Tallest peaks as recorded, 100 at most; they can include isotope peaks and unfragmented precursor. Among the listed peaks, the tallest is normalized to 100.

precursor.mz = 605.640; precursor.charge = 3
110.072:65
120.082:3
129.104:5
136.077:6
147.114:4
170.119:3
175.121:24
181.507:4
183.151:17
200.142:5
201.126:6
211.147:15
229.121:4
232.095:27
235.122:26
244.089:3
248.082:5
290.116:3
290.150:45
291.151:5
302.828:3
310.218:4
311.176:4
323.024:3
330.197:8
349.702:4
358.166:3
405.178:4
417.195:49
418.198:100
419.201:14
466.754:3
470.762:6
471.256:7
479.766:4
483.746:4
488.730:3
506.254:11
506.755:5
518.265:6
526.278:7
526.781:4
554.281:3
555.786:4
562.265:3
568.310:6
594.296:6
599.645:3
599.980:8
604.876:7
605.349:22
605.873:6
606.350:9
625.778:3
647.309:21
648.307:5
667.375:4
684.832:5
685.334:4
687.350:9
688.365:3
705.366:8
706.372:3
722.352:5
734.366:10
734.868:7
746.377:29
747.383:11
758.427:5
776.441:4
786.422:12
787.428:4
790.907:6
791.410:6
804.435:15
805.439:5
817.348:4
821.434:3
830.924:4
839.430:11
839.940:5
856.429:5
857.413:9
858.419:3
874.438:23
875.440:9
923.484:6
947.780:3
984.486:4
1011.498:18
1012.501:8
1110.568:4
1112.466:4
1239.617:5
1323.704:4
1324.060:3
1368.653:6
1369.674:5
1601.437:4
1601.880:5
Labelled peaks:
  175.121 y1
  290.150 y2
  405.178 y3
  518.265 y4
  647.309 y5
  746.377 y6
  874.438 y7
  1011.498 y8
  506.254 y8²⁺
  1110.568 y9
  555.786 y9²⁺
  1239.617 y10
  1368.653 y11
  684.832 y11²⁺
  734.366 y12²⁺
  790.907 y13²⁺
  839.430 y14²⁺
  235.122 b2
  705.366 b6
  804.435 b7
  471.256 b8²⁺
  856.429 y7-H2O
  857.413 y7-NH3
  830.924 y14-NH3²⁺
  330.197 b3-H2O
  687.350 b6-H2O
  786.422 b7-H2O
  923.484 b8-H2O
  526.278 b9-H2O²⁺
  776.441 a7
  599.645 precursor-H2O³⁺
  183.151 PL-CO internal
  201.126 VE-CO internal
  211.147 PL internal
  229.121 VE internal
  310.218 PLV internal
  358.166 VEE internal
  667.375 PLVEEV internal
  110.072 imm. H
  291.151 y2 iso1
  506.755 y8²⁺ iso1
  526.781 b9-H2O²⁺ iso1
  648.307 y5 iso1
  685.334 y11²⁺ iso1
  706.372 b6 iso1
  734.868 y12²⁺ iso1
  747.383 y6 iso1
  787.428 b7-H2O iso1
  791.410 y13²⁺ iso1
  805.439 b7 iso1
  858.419 y7-NH3 iso1
  875.440 y7 iso1
  1012.501 y8 iso1
Sequence: HPLVEEVHQVEIDDR
Chance of being right: 99%
Not ruled out: none
Molecular formula: C78H123N23O27; Theoretical neutral mass: 1813.8959 Da; Matched intensity: 58%; Bond coverage: 14 of 14; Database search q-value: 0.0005; Observed mass: 1813.898 Da; Residues whose order the peaks leave open: none

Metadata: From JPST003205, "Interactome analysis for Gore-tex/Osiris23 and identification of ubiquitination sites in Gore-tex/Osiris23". The material is from Drosophila melanogaster. Protein cleavage by trypsin.